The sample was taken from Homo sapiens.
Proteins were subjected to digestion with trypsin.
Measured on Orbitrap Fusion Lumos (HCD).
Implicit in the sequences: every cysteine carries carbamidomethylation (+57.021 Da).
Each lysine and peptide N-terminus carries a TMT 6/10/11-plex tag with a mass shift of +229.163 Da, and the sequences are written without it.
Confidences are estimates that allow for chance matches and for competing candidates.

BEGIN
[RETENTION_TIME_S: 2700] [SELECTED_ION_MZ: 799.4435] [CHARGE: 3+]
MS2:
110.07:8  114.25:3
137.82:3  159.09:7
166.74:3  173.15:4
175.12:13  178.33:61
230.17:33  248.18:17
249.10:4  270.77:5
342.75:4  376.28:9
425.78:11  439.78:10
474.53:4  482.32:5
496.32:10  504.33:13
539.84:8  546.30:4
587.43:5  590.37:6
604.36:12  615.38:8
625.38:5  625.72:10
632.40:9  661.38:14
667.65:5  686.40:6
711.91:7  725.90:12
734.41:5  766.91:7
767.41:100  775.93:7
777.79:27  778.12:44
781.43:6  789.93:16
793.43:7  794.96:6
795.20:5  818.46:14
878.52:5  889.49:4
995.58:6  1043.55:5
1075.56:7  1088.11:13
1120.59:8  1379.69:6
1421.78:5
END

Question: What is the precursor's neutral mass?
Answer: The value is 2395.309 Da, the product of (m/z − 1.00728) and 3.

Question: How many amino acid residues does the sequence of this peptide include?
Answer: Length: 13 residues.

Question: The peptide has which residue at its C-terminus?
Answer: The residue is lysine (K).

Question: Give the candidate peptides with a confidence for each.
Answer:
  KQYLSENEQWQQK 0.99

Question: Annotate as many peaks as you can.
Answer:
159.09,imm W
230.17,intact tag
376.28,y1
439.78,b3²⁺
496.32,b4²⁺
504.33,y2
539.84,b5²⁺
587.43,b1
604.36,b6²⁺
632.40,y3
661.38,b7²⁺
725.90,b8²⁺
789.93,b9²⁺
1075.56,y6

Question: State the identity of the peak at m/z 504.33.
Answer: m/z 504.33 is y2: the last 2 residues (QK), charge 1+.

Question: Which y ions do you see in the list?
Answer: y1, y2, y3 and y6.

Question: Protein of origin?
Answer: Centromere protein F (CENPF, P49454), residues 1600 to 1612.